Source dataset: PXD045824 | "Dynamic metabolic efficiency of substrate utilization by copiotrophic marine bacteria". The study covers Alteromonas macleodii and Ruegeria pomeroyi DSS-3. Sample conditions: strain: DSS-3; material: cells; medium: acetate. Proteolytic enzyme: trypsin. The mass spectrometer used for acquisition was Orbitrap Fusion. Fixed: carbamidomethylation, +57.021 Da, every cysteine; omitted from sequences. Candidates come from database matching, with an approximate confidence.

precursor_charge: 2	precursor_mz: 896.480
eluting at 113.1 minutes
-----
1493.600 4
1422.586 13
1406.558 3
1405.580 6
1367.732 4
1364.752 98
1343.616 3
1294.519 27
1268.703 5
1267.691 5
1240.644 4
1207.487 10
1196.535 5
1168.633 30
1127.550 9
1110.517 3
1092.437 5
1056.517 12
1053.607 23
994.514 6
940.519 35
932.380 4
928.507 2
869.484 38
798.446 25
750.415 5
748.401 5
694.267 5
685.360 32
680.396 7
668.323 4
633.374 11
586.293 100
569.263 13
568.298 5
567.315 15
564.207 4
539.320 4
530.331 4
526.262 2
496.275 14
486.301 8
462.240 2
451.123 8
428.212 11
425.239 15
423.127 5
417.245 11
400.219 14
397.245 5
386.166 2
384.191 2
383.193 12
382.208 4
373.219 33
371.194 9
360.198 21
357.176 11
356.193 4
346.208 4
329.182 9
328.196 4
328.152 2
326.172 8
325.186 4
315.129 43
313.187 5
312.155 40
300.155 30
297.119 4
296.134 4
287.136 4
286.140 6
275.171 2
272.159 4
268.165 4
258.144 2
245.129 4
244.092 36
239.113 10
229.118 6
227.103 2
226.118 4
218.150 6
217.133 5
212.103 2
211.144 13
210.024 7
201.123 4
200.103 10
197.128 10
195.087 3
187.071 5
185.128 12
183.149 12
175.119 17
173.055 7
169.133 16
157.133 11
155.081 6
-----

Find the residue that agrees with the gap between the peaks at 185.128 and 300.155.
The spacing of 115.027 matches aspartate (D), whose residue mass is 115.027.

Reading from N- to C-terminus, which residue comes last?
The residue is arginine (R).

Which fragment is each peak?
m/z 175.119: y1
m/z 360.198: y3
m/z 586.293: y5
m/z 685.360: y6
m/z 798.446: y7
m/z 869.484: y8
m/z 940.519: y9
m/z 1053.607: y10
m/z 1168.633: y11
m/z 1267.691: y12
m/z 1364.752: y13
m/z 185.128: b2
m/z 300.155: b3
m/z 357.176: b4
m/z 428.212: b5
m/z 994.514: b11
m/z 569.263: y5-NH3
m/z 157.133: a2
m/z 272.159: a3
m/z 329.182: a4
m/z 400.219: a5
m/z 169.133: int(PV-CO)
m/z 173.055: int(DG)
m/z 187.071: int(EG)
m/z 197.128: int(PV)
m/z 201.123: int(LD-CO)
m/z 226.118: int(GAP)
m/z 227.103: int(PE)
m/z 229.118: int(LD)
m/z 244.092: int(DGA)
m/z 268.165: int(APV)
m/z 286.140: int(LDG)
m/z 297.119: int(EGQ-H2O)
m/z 312.155: int(PVD)
m/z 315.129: int(EGQ)
m/z 325.186: int(GAPV)
m/z 326.172: int(VPE)
m/z 371.194: int(DLAA)
m/z 383.193: int(APVD)
m/z 425.239: int(PVDL)
m/z 496.275: int(PVDLA)
m/z 567.315: int(PVDLAA)
m/z 1268.703: y12+i

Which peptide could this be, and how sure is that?
ALDGAPVDLAALVPEGQR
Match confidence: very high

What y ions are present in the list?
y1, y3, y5, y6, y7, y8, y9, y10, y11, y12 and y13.

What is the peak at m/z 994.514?
The ion at m/z 994.514 is b11, corresponding to the first 11 residues (ALDGAPVDLAA), charge 1+.

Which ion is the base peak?
The peak at m/z 586.293 belongs to y5, i.e. the last 5 residues (PEGQR), charge 1+.

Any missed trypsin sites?
No missed cleavages.